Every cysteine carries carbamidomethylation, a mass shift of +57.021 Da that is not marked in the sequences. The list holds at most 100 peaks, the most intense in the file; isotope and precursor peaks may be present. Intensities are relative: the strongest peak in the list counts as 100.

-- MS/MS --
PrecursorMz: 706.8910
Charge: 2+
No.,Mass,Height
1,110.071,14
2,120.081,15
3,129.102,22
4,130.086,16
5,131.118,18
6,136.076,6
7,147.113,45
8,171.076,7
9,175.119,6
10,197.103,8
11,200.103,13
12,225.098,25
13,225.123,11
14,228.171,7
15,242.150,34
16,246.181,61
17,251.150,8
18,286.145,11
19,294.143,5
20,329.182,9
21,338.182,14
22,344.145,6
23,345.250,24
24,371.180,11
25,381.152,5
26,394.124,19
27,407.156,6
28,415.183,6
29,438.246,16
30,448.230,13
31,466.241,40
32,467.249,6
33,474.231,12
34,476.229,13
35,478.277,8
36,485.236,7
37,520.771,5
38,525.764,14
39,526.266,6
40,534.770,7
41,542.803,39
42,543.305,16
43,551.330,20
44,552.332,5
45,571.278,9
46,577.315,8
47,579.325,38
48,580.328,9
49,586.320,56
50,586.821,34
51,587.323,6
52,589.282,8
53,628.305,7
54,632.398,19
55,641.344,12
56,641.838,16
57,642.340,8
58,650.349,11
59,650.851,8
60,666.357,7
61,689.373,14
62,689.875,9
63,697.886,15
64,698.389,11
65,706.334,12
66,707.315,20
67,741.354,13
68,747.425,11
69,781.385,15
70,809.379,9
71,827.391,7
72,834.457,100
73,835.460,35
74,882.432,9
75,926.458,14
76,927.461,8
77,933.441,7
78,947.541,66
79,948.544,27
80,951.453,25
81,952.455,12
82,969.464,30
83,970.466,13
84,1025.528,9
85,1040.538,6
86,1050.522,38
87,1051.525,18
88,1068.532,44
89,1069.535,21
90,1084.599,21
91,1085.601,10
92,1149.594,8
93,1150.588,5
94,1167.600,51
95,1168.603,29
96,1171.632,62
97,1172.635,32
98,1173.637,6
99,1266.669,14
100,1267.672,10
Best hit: LQSHISDTSVVVK (0.99)
Elemental formula: C61H105N17O21; Error: +0.3 ppm; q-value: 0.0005; Observed mass: 1411.767 Da; Termini: one end was not made by the enzyme
Fragment annotation: 834.457 y(8) | 947.541 y(9) | 1171.632 y(11) | 246.181 y(2) | 586.320 y(11)++ | 1167.600 b(11) | 147.113 y(1) | 1068.532 b(10) | 466.241 b(4) | 542.803 y(10)++ | 1050.522 b(10)-H2O | 579.325 b(5) | 835.460 y(8) iso1 | 242.150 b(2) | 586.821 y(11)++ iso1 | 1172.635 y(11) iso1 | 969.464 b(9) | 1168.603 b(11) iso1 | 948.544 y(9) iso1 | 225.098 int(SH) | 951.453 b(9)-H2O | 345.250 y(3) | 129.102 y(1)-H2O | 1069.535 b(10) iso1 | 1084.599 y(10) | 551.330 a(5) | 632.398 y(6) | 1051.525 b(10)-H2O iso1 | 543.305 y(10)++ iso1 | 641.838 y(12)-NH3++ | 438.246 a(4) | 130.086 y(1)-NH3 | 697.886 parent-H2O++ | 781.385 b(7) | 338.182 int(SHI) | 525.764 b(10)-H2O++ | 1266.669 b(12) | 110.071 imm(H) | 970.466 b(9) iso1 | 476.229 b(9)-H2O++ | 448.230 b(4)-H2O | 641.344 y(12)-H2O++ | 952.455 b(9)-H2O iso1 | 650.349 y(12)++ | 698.389 parent-H2O++ iso1 | 225.123 b(2)-NH3 | 747.425 y(7) | 1085.601 y(10) iso1 | 1267.672 b(12) iso1 | 882.432 b(8) | 580.328 b(5) iso1 | 329.182 b(3) | 1149.594 b(11)-H2O | 650.851 y(12)++ iso1 | 197.103 int(SH-CO) | 577.315 y(11)-H2O++ | 642.340 y(12)-NH3++ iso1 | 251.150 int(HI) | 534.770 b(10)++ | 485.236 b(9)++ | 228.171 y(2)-H2O | 666.357 b(6) | 1040.538 a(10) | 587.323 y(11)++ iso2 | 526.266 b(10)-H2O++ iso1 | 1173.637 y(11) iso2 | 552.332 a(5) iso1 | 1150.588 b(11)-H2O iso1

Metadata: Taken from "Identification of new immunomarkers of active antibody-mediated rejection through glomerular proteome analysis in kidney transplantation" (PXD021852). The sample was taken from Homo sapiens. Sample conditions: material: laser-microdissected glomeruli from FFPE kidney allograft biopsy. Proteins were subjected to digestion with trypsin. The instrument in this experiment was Orbitrap Fusion Lumos.